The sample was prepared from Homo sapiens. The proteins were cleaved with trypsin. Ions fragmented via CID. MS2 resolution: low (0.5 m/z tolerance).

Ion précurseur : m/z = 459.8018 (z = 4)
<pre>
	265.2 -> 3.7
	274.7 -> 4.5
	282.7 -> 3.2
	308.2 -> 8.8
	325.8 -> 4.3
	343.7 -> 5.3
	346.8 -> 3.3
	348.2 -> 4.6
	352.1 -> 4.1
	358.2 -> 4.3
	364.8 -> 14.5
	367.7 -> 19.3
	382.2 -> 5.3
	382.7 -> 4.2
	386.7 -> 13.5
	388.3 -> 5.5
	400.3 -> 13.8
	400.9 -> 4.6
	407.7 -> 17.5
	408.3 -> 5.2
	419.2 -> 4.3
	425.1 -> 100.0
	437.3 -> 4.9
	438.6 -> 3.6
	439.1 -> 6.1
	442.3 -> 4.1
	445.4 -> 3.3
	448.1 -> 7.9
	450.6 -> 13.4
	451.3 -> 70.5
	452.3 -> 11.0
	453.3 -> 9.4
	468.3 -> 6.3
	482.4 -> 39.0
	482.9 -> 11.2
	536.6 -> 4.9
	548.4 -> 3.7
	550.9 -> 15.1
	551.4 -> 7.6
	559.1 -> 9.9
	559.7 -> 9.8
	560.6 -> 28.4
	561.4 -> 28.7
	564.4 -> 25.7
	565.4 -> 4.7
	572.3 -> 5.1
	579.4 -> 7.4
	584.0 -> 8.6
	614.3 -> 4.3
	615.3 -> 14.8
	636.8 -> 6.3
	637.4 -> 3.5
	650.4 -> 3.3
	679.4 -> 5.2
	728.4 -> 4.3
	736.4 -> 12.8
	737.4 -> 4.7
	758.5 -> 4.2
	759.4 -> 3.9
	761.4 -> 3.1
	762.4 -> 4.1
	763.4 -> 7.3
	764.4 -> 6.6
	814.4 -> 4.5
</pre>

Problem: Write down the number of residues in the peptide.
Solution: A total of 8 residues.

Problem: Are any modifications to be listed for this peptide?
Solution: Yes, the peptide carries a TMTpro tag on the N-terminus, a TMTpro tag on K1 and a TMTpro tag on K8.

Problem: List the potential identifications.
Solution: [+304.2071]-K[+304.2071]LLHGDIK[+304.2071], probability 0.99

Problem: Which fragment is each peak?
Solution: y1 = 451.3; y2 = 564.4; y3 = 679.4; y4 = 736.4; b3^2+ = 482.4; b5^3+ = 386.7; b6^3+ = 425.1; y1 isotope = 452.3; y2 isotope = 565.4

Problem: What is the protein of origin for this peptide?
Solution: Lymphokine-activated killer T-cell-originated protein kinase (PBK, Q96KB5), residues 162 to 169.

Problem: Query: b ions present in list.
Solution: b3, b5 and b6.